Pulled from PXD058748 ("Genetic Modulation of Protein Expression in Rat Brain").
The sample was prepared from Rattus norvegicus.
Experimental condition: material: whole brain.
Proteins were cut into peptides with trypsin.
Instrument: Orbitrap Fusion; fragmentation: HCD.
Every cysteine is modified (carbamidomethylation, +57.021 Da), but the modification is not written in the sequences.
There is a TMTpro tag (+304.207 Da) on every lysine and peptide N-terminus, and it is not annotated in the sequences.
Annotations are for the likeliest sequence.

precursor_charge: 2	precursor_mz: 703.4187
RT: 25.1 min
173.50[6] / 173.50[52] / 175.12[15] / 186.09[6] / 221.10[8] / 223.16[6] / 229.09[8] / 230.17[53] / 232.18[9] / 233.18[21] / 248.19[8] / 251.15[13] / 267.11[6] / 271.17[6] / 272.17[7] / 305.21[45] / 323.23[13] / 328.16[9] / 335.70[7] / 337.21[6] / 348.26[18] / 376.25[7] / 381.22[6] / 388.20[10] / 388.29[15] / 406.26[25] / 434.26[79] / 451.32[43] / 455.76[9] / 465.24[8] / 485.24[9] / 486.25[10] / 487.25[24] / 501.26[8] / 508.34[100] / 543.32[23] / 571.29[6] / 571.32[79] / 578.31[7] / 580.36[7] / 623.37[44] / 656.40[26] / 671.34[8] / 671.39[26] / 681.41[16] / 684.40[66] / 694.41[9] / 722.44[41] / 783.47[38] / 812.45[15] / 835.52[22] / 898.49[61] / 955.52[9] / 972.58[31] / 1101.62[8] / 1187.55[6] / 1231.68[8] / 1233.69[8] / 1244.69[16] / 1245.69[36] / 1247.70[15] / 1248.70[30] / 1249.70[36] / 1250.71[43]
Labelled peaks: 451.32 is y1, 508.34 is y2, 623.37 is y3, 722.44 is y4, 835.52 is y5, 972.58 is y6, 434.26 is b1, 571.32 is b2, 684.40 is b3, 783.47 is b4, 898.49 is b5, 955.52 is b6, 406.26 is a1, 543.32 is a2, 656.40 is a3, 694.41 is prec-H2O²⁺, 223.16 is int(HL-CO), 251.15 is int(HL), 465.24 is int(HLVD), 305.21 is cleaved tag
Top candidate: EHLVDGK 0.99
Chemical formula: C50[13C]14H106N12[15N]4O18
Theoretical neutral mass: 1404.8222 Da
Intensity explained: 54%
Bond coverage: 6 of 6
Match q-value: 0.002
Precursor neutral mass: 1404.823 Da
Residues whose order the peaks leave open: none